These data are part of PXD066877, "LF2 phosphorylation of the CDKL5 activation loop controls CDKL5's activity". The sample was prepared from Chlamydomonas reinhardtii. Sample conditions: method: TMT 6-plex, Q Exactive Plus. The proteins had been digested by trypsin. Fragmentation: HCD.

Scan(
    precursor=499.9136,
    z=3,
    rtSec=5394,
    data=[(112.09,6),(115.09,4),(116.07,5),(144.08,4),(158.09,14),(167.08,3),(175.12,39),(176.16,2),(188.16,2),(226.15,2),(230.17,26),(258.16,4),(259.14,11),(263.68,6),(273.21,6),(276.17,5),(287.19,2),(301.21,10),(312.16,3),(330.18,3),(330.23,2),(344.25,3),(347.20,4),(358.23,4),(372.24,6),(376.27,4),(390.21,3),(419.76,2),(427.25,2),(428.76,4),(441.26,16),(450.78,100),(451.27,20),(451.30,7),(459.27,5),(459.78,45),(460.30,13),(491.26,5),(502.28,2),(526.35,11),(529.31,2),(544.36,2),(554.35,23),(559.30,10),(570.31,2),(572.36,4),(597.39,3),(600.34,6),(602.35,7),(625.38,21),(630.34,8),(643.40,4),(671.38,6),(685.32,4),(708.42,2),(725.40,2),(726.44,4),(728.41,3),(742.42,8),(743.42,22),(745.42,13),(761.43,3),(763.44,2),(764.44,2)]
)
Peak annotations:
112.09 imm(R-NH3)
158.09 y1-NH3
175.12 y1
230.17 intact tag
330.23 a1
358.23 b1
390.21 y4
427.25 b2-H2O
491.26 y5
502.28 b3
559.30 b4
602.35 a5
630.34 b5
743.42 b6
ID: (+229.16)-QSGGAIS(+79.97)PTGSAR
Estimated confidence: 99%
Chemical formula: C55[13C]4H102N18[15N]O24P; Theoretical neutral mass: 1496.7187 Da; Bond coverage: 8 of 12